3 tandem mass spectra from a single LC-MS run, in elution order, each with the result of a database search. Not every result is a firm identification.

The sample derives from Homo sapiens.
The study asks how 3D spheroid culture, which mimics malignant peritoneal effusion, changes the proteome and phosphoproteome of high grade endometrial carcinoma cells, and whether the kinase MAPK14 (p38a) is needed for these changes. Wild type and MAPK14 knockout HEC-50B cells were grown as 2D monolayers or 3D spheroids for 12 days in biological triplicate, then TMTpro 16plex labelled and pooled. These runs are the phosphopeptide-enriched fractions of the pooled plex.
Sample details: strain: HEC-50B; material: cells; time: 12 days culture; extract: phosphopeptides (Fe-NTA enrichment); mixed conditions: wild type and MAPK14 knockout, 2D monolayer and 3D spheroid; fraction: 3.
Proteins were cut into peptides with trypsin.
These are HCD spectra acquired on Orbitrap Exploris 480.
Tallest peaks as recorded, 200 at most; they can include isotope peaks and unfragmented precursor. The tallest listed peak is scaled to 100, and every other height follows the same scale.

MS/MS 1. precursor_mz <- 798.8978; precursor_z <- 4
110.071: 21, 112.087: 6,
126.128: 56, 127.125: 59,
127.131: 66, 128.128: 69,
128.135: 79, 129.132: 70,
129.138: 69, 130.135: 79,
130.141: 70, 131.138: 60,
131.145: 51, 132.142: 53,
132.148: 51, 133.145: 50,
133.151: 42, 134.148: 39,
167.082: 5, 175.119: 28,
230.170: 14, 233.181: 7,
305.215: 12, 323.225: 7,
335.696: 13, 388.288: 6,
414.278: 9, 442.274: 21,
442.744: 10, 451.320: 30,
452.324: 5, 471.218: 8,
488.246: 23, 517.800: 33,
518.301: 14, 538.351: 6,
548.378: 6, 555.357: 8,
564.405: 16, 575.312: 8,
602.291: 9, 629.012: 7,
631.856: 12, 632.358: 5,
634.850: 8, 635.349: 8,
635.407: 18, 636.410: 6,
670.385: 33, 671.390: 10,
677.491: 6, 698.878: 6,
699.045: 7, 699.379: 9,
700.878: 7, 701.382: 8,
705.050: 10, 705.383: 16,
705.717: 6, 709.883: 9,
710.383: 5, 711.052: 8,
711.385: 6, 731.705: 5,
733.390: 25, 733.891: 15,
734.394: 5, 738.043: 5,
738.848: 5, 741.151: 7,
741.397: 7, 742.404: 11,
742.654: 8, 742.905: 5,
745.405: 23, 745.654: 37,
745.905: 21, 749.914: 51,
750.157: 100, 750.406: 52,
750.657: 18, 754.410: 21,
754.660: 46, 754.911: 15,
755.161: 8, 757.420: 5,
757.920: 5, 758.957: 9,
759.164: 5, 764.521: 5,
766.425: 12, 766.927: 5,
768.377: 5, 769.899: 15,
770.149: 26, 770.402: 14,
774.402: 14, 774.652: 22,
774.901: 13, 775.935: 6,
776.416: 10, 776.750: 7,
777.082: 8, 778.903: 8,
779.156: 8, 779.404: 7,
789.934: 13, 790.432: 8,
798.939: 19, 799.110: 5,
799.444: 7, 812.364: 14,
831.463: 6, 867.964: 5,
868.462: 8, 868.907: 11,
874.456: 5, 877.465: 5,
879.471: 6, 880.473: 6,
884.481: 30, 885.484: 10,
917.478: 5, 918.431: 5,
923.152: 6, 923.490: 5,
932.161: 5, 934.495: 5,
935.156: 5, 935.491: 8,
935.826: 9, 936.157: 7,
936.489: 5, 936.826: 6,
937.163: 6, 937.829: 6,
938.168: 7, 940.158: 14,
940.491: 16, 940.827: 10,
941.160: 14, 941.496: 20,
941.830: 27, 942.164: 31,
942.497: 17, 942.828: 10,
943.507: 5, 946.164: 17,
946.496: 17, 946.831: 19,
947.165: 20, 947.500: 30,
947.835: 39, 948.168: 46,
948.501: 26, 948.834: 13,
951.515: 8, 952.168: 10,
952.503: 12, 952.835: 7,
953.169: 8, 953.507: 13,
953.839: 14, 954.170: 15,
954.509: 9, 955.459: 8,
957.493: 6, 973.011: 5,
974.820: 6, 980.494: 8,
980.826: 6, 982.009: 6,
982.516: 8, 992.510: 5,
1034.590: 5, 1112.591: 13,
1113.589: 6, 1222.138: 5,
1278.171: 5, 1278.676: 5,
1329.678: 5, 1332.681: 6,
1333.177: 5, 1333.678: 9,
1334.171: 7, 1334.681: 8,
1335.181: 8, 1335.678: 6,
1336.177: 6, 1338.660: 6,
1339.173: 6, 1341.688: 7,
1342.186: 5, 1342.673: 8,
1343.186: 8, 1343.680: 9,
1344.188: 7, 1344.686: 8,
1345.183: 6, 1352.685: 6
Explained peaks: {"175.119": "y1 +R", "488.246": "y4 +PSE", "602.291": "y5 +N", "1034.590": "y6 +K(+304.21)", "517.800": "y6^2+", "575.312": "y7^2+ +D", "631.856": "y8^2+ +I", "442.274": "b1 +(+304.21)-H", "555.357": "b2 +L", "670.385": "b3 +D", "335.696": "b3^2+", "884.481": "b5 +VD", "442.744": "b5^2+", "1112.591": "b7 +LD", "634.850": "b8^2+ +R", "698.878": "b9^2+ +Q", "471.218": "y4-NH3", "709.883": "y10-H3PO4^2+", "766.425": "y11-H3PO4^2+", "733.390": "b10-H3PO4^2+", "789.934": "b11-H3PO4^2+", "414.278": "a1", "774.402": "prec-H3PO4^4+", "110.071": "imm. H", "112.087": "imm. R-NH3", "305.215": "whole tag", "126.128": "reporter", "127.125": "reporter", "127.131": "reporter", "128.128": "reporter", "128.135": "reporter", "129.132": "reporter", "129.138": "reporter", "130.135": "reporter", "130.141": "reporter", "131.138": "reporter", "131.145": "reporter", "132.142": "reporter", "132.148": "reporter", "133.145": "reporter", "133.151": "reporter", "134.148": "reporter", "518.301": "y6^2+ 13C", "632.358": "y8^2+ 13C", "635.349": "b8^2+ 13C", "671.390": "b3 13C", "699.379": "b9^2+ 13C", "710.383": "y10-H3PO4^2+ 13C", "733.891": "b10-H3PO4^2+ 13C", "734.394": "b10-H3PO4^2+ 13C2", "766.927": "y11-H3PO4^2+ 13C", "774.652": "prec-H3PO4^4+ 13C", "774.901": "prec-H3PO4^4+ 13C2", "790.432": "b11-H3PO4^2+ 13C", "885.484": "b5 13C", "1113.589": "b7 13C"}
Best hit: (+304.21)-HLDVDLDRQS(+79.97)LSS(+79.97)IDK(+304.21)NPSER
P(correct): 65%
Could also be: (+304.21)-HLDVDLDRQS(+79.97)LS(+79.97)SIDK(+304.21)NPSER (prob. 35%)
The site of the modification is ambiguous.

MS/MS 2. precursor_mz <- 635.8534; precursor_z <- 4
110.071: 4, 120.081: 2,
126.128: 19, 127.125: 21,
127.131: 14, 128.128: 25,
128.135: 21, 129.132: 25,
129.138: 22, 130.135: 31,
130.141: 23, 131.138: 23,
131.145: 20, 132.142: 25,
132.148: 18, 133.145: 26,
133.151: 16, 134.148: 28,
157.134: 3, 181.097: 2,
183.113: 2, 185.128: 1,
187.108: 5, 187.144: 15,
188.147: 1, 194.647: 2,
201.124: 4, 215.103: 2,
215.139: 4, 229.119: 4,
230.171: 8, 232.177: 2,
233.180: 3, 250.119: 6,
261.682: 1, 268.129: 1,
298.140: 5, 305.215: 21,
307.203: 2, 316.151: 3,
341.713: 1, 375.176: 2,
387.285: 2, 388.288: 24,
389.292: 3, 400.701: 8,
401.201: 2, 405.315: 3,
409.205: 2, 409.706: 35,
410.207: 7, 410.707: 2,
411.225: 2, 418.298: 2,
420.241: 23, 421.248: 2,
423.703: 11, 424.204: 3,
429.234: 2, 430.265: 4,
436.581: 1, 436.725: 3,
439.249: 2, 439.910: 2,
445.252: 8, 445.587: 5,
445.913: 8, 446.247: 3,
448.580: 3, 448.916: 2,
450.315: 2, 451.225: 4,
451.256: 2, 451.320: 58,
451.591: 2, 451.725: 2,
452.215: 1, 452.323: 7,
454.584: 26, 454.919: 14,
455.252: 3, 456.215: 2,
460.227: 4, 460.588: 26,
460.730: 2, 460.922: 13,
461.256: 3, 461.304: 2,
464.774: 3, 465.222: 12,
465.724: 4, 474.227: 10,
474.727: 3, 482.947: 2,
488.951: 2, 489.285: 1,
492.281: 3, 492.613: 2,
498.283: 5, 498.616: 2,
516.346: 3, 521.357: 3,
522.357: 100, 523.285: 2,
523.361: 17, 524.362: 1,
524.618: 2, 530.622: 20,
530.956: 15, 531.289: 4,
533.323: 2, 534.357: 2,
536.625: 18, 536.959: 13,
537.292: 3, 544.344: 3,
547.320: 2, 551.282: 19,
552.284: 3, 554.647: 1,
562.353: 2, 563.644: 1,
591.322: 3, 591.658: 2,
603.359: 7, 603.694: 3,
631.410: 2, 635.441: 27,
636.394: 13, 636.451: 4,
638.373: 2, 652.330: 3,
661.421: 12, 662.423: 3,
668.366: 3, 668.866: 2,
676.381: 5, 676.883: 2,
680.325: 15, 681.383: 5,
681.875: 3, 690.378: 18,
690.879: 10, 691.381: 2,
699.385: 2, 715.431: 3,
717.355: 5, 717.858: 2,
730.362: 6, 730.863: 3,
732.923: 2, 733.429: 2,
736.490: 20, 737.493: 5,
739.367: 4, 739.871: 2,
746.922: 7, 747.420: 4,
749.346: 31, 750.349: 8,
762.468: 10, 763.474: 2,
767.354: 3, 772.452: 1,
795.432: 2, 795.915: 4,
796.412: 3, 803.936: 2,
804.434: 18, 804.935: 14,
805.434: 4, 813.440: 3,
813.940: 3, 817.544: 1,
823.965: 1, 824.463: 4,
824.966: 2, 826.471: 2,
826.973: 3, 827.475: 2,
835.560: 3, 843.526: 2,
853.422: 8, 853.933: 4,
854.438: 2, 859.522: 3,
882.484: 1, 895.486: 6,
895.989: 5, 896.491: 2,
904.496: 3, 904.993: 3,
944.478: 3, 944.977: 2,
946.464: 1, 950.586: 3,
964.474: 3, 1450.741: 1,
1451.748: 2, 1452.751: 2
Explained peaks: {"451.320": "y1 +K(+304.21)", "522.357": "y2 +A", "261.682": "y2^2+", "736.490": "y4 +TL", "835.560": "y5 +V", "950.586": "y6 +D", "498.283": "y12^4+", "420.241": "b1 +(+304.21)-D", "551.282": "b2 +M", "680.325": "b3 +E", "739.367": "b7^2+", "795.915": "b8^2+ +L", "853.422": "b9^2+ +D", "817.544": "y5-H2O", "749.346": "b4-H3PO4", "690.378": "b7-H3PO4^2+", "730.362": "b7-H2O^2+", "746.922": "b8-H3PO4^2+", "804.434": "b9-H3PO4^2+", "904.496": "b11-H3PO4^2+", "944.478": "b11-H2O^2+", "523.285": "a2", "652.330": "a3", "157.134": "LA-CO internal", "183.113": "VT-H2O internal", "185.128": "LA internal", "187.108": "DV-CO internal", "187.144": "TL-CO internal", "201.124": "VT internal", "215.103": "DV internal", "215.139": "TL internal", "229.119": "LD internal", "298.140": "DVT-H2O internal", "316.151": "DVT internal", "429.234": "LDVT internal", "516.346": "TK(+304.21)-H2O internal", "534.357": "TK(+304.21) internal", "631.410": "PTK(+304.21) internal", "661.421": "K(+304.21)LD internal", "762.468": "TK(+304.21)LD internal", "859.522": "PTK(+304.21)LD internal", "305.215": "whole tag", "126.128": "reporter", "127.125": "reporter", "127.131": "reporter", "128.128": "reporter", "128.135": "reporter", "129.132": "reporter", "129.138": "reporter", "130.135": "reporter", "130.141": "reporter", "131.138": "reporter", "131.145": "reporter", "132.142": "reporter", "132.148": "reporter", "133.145": "reporter", "133.151": "reporter", "134.148": "reporter", "188.147": "TL-CO internal 13C", "421.248": "b1 13C", "523.361": "y2 13C", "524.362": "y2 13C2", "552.284": "b2 13C", "662.423": "K(+304.21)LD internal 13C", "690.879": "b7-H3PO4^2+ 13C", "691.381": "b7-H3PO4^2+ 13C2", "730.863": "b7-H2O^2+ 13C", "737.493": "y4 13C", "739.871": "b7^2+ 13C", "747.420": "b8-H3PO4^2+ 13C", "750.349": "b4-H3PO4 13C", "763.474": "TK(+304.21)LD internal 13C", "796.412": "b8^2+ 13C", "804.935": "b9-H3PO4^2+ 13C", "805.434": "b9-H3PO4^2+ 13C2", "904.993": "b11-H3PO4^2+ 13C", "944.977": "b11-H2O^2+ 13C"}
Best hit: (+304.21)-DMES(+79.97)PTK(+304.21)LDVTLAK(+304.21)
P(correct): 95%
Could also be: none found
Chemical formula: C90[13C]21H190N19[15N]6O36PS; Mass error: +2.1 ppm; Share of listed intensity explained: 61%

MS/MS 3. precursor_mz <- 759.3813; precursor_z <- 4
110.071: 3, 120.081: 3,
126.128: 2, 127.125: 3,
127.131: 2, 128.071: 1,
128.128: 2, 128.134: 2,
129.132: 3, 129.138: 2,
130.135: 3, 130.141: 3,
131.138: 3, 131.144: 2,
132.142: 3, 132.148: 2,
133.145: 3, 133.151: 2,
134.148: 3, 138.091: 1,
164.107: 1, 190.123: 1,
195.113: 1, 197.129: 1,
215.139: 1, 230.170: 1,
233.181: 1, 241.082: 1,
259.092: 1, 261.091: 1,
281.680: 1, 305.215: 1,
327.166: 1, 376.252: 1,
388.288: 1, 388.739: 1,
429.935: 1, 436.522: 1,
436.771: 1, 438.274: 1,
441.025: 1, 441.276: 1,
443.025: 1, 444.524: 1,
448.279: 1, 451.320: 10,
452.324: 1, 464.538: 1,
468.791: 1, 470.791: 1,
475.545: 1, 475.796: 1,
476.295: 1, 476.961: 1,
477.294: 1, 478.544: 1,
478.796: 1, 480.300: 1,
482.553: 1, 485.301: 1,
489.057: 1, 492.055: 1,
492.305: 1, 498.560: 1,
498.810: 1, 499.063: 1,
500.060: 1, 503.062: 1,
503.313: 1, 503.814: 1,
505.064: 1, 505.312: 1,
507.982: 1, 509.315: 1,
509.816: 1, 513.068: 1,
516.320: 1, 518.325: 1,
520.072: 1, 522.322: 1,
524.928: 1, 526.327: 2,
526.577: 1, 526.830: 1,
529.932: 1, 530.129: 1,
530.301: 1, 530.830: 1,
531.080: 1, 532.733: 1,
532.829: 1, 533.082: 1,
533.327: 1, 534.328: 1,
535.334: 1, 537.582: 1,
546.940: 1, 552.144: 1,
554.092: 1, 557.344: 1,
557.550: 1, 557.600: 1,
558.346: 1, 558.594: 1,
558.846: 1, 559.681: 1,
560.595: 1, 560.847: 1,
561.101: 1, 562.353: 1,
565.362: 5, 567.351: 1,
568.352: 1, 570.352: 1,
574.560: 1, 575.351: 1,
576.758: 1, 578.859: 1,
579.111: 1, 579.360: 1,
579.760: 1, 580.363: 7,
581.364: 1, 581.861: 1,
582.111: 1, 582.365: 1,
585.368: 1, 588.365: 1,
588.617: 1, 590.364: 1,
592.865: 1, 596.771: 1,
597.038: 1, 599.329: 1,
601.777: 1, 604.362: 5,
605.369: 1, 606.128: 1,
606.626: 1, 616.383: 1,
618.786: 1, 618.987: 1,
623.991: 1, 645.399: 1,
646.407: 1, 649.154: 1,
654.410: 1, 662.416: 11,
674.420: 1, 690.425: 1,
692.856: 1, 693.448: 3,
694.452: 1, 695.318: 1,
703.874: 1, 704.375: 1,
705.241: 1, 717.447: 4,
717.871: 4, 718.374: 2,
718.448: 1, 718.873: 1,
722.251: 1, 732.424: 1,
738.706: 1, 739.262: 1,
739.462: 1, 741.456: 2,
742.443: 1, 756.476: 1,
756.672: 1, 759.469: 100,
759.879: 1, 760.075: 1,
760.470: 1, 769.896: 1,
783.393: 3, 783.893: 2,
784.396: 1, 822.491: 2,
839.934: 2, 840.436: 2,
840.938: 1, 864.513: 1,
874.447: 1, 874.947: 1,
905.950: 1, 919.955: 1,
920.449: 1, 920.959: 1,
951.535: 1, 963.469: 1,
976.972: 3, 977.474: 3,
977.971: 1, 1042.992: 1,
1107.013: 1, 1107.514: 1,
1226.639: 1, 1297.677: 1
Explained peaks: {"451.320": "y1 +K(+304.21)", "580.363": "y2 +E", "693.448": "y3 +L", "822.491": "y4 +E", "951.535": "y5 +E", "376.252": "b1 +(+304.21)-A", "604.362": "b3 +VE", "717.447": "b4 +I", "864.513": "b5 +F", "1226.639": "b8 +TTC(+57.02)", "1297.677": "b9 +A", "717.871": "b10^2+ +H", "783.393": "b11^2+ +M", "839.934": "b12^2+ +I", "919.955": "b13^2+ +C(+57.02)", "976.972": "b14^2+ +N", "1107.013": "b16^2+ +ME", "562.353": "y2-H2O", "281.680": "y2-H2O^2+", "110.071": "imm. H", "120.081": "imm. F", "305.215": "whole tag", "126.128": "reporter", "127.125": "reporter", "127.131": "reporter", "128.128": "reporter", "128.134": "reporter", "129.132": "reporter", "129.138": "reporter", "130.135": "reporter", "130.141": "reporter", "131.138": "reporter", "131.144": "reporter", "132.142": "reporter", "132.148": "reporter", "133.145": "reporter", "133.151": "reporter", "134.148": "reporter", "452.324": "y1 13C", "581.364": "y2 13C", "582.365": "y2 13C2", "605.369": "b3 13C", "694.452": "y3 13C", "718.374": "b10^2+ 13C", "718.448": "b4 13C", "718.873": "b10^2+ 13C2", "783.893": "b11^2+ 13C", "784.396": "b11^2+ 13C2", "840.436": "b12^2+ 13C", "840.938": "b12^2+ 13C2", "920.449": "b13^2+ 13C", "920.959": "b13^2+ 13C2", "977.474": "b14^2+ 13C", "977.971": "b14^2+ 13C2", "1107.514": "b16^2+ 13C"}
Best hit: (+304.21)-AVEIFTTC(+57.02)AHMIC(+57.02)NMEELEK(+304.21)
P(correct): 99%
Could also be: none found
Chemical formula: C118[13C]14H214N28[15N]4O40S4; Mass error: +1.1 ppm; Share of listed intensity explained: 34%